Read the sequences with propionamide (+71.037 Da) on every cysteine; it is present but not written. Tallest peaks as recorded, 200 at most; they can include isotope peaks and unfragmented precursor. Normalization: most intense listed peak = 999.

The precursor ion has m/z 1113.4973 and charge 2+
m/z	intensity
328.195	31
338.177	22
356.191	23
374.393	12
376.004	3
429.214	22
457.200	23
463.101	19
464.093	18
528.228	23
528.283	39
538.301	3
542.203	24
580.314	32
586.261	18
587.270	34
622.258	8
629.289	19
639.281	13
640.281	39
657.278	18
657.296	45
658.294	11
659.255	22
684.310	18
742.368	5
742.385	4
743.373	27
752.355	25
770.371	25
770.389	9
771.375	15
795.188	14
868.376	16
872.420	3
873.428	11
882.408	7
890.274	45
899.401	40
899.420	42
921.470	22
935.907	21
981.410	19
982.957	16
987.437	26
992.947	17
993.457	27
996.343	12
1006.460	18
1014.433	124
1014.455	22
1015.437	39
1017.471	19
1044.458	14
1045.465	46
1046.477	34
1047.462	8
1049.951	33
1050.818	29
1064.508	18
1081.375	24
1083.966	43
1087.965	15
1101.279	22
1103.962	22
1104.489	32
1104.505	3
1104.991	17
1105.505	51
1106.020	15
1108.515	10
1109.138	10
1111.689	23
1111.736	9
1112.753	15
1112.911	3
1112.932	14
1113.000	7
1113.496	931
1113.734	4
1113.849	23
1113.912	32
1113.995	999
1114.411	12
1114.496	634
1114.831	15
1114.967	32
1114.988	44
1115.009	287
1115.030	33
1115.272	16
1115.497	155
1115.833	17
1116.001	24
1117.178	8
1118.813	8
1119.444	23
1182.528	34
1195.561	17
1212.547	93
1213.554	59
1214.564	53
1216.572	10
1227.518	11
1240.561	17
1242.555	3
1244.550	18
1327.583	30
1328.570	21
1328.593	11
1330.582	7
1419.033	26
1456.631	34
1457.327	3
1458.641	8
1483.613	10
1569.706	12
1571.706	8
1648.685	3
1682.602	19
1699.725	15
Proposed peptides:
1) AGGGIGDEIEDPAGDEYEIYR [fairly confident, 90%]
2) AGGGIGDEIEDPAGDEYELYR [doubtful, 10%]
Modified residues: none; Chemical formula: C95H140N24O38; Calculated monoisotopic mass: 2224.9760 Da; Share of listed intensity explained: 33%; Neutral mass: 2224.980 Da
Peak annotations (best match): y2+ at 338.177 | y4+ at 580.314 | y5+ at 743.373 | y6+ at 872.420 | y7+ at 987.437 | y8+ at 1044.458 | y10+ at 1212.547 | y11+ at 1327.583 | y12+ at 1456.631 | y13+ at 1569.706 | y16++ at 935.907 | b5+ at 356.191 | b8+ at 657.278 | b9+ at 770.371 | b10+ at 899.401 | b11+ at 1014.433 | b13+ at 1182.528 | b16+ at 1483.613 | b8-H2O+ at 639.281 | b9-H2O+ at 752.355 | a5+ at 328.195 | a8+ at 629.289 | a9+ at 742.368 | precursor-H2O++ at 1104.489 | precursor++ at 1113.496 | b9+ 13C at 771.375 | b11+ 13C at 1015.437 | precursor-H2O++ 13C at 1104.991 | y10+ 13C at 1213.554 | y10+ 13C2 at 1214.564 | y11+ 13C at 1328.593

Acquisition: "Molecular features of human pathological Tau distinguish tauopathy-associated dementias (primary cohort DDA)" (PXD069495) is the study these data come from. Sample organism: Homo sapiens. Cortex homogenised, sarkosyl-insoluble fraction isolated by ultracentrifugation, FASP trypsin digestion with acrylamide alkylation, C18 desalting; nanoElute C18 90 min gradient on timsTOF Pro in DDA-PASEF mode. Proteins were digested with trypsin. Note that the instrument was timsTOF Pro.